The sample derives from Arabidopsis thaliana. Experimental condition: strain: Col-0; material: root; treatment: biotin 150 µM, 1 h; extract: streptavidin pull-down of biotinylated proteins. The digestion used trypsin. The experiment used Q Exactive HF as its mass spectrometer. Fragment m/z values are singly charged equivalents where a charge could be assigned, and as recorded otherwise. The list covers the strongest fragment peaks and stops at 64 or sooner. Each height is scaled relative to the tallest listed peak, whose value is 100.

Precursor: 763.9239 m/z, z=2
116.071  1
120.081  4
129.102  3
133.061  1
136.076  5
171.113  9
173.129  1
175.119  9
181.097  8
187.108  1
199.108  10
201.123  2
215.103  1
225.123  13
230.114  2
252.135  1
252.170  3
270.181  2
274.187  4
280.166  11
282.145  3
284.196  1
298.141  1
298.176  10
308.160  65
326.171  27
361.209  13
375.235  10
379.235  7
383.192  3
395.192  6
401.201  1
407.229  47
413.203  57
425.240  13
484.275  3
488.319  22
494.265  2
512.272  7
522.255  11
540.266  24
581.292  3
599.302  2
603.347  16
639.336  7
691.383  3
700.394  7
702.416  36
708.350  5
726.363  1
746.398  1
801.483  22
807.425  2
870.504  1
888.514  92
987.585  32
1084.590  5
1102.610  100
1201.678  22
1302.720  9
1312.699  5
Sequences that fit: {"[Formyl]-VPTVDVSVVDLTVR": 0.90}
Mods: formylation on the N-terminus
Theoretical neutral mass: 1525.8352 Da
Explained intensity: 90%
Observed mass: 1525.833 Da
Order not shown by the fragments: none
Peak labels:
116.071  1 (?)
120.081  4 (?)
129.102  3 (?)
133.061  1 (?)
136.076  5 (?)
171.113  9 (PT-CO internal)
173.129  1 (TV-CO internal)
175.119  9 (y1)
181.097  8 (PT-H2O internal)
187.108  1 (VS internal)
199.108  10 (PT internal)
201.123  2 (TV internal)
215.103  1 (VD internal)
225.123  13 (b2)
230.114  2 (?)
252.135  1 (?)
252.170  3 (?)
270.181  2 (?)
274.187  4 (y2)
280.166  11 (?)
282.145  3 (?)
284.196  1 (?)
298.141  1 (?)
298.176  10 (a3)
308.160  65 (b3-H2O)
326.171  27 (b3)
361.209  13 (?)
375.235  10 (y3)
379.235  7 (?)
383.192  3 (?)
395.192  6 (?)
401.201  1 (VDVS internal)
407.229  47 (b4-H2O)
413.203  57 (PTVD internal)
425.240  13 (b4)
484.275  3 (?)
488.319  22 (y4)
494.265  2 (?)
512.272  7 (a5)
522.255  11 (b5-H2O)
540.266  24 (b5)
581.292  3 (?)
599.302  2 (PTVDVS internal)
603.347  16 (y5)
639.336  7 (b6)
691.383  3 (y13-H2O++)
700.394  7 (y13++)
702.416  36 (y6)
708.350  5 (b7-H2O)
726.363  1 (b7)
746.398  1 (?)
801.483  22 (y7)
807.425  2 (b8-H2O)
870.504  1 (y8-H2O)
888.514  92 (y8)
987.585  32 (y9)
1084.590  5 (y10-H2O)
1102.610  100 (y10)
1201.678  22 (y11)
1302.720  9 (y12)
1312.699  5 (?)